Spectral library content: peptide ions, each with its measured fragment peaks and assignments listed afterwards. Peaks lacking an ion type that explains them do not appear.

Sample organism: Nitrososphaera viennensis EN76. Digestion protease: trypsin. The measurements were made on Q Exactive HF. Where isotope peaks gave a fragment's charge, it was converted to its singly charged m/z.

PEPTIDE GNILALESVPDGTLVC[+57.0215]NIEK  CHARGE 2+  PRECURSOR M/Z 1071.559
172.072 : 77 (b2) | 285.155 : 125 (b3) | 452.247 : 181 (b5-NH3) | 469.277 : 86 (b5) | 503.282 : 49 (y4) | 582.363 : 61 (b6) | 663.309 : 71 (y5) | 711.403 : 58 (b7)
1033.533 : 154 (y9) | 1245.611 : 999 (y11) | 1431.715 : 94 (y13) | 1560.750 : 54 (y14) | 1744.859 : 122 (y16)
How sure: confident, 99%